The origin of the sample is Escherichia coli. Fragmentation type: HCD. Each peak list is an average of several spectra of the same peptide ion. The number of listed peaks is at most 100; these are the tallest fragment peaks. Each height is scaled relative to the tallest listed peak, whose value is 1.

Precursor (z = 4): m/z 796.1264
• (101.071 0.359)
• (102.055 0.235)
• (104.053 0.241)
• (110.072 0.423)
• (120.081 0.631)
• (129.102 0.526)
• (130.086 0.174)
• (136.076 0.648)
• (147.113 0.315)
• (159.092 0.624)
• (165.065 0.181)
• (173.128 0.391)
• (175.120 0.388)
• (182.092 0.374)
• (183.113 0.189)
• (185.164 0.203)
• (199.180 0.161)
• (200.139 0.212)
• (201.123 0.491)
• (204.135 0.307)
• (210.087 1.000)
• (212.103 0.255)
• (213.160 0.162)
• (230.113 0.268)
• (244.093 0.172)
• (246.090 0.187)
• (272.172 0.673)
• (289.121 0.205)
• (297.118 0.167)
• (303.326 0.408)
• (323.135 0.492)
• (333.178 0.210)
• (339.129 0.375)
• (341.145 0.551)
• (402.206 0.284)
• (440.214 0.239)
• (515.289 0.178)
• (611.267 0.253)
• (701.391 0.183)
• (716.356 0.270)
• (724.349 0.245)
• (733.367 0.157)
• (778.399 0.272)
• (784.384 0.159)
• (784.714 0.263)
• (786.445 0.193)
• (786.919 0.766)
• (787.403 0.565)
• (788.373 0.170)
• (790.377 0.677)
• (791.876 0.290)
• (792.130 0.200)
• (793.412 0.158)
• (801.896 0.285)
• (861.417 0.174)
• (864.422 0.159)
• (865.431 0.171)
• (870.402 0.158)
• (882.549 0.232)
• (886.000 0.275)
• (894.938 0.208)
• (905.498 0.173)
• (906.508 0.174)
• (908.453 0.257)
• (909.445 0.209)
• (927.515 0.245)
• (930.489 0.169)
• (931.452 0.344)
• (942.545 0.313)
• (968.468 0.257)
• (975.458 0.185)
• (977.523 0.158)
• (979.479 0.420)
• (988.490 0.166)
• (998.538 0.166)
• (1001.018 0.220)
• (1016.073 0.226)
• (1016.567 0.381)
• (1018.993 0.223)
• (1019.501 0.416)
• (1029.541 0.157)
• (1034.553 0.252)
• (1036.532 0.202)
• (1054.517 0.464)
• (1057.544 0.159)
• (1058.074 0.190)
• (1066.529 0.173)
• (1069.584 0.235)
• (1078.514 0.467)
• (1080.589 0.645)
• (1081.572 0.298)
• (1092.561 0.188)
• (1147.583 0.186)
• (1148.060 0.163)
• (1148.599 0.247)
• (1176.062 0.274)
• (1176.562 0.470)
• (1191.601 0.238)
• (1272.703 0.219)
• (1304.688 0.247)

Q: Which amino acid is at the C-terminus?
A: K = lysine.

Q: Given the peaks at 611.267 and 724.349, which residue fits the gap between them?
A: Difference 113.082, in line with leucine or isoleucine (L/I) (residue mass 113.084).

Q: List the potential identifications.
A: QTQVMNEGWATFWHYTILNHLYDEGK - 99%

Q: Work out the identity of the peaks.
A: 136.08 (imm. Y) | 120.08 (imm. F) | 159.09 (imm. W) | 341.15 (b3-NH3+) | 129.10 (y1-H2O+) | 1176.56 (y19++ isotope) | 1054.52 (y17++) | 110.07 (imm. H) | 1019.50 (y16++ isotope) | 101.07 (a1+) | 147.11 (y1+) | 204.14 (y2+) | 791.88 (p-NH3++++) | 801.90 (y13++) | 1176.06 (y19++) | 230.11 (b2+) | 784.71 (y19+++ isotope) | 968.47 (y15++) | 212.10 (b2-H2O+) | 611.27 (y5+) | 724.35 (y6+) | 104.05 (imm. M) | 440.21 (b4-NH3+) | 102.06 (imm. E) | 1018.99 (y16++) | 333.18 (y3+) | 894.94 (y14++) | 792.13 (p-NH3++++ isotope) | 975.46 (y8+) | 861.42 (y7+) | 130.09 (y1-NH3+) | 784.38 (y19+++) | 733.37 (y12++)

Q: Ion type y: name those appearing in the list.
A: y1, y2, y3, y5, y6, y7, y8, y12, y13, y14, y15, y16, y17 and y19.

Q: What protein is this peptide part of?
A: Uncharacterized protein YcgB (ycgB, P29013), residues 277 to 302.

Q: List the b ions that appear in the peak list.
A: b2.

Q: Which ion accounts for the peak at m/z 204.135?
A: Identity of m/z 204.135: y2+ - the last 2 residues (GK), charge 1+.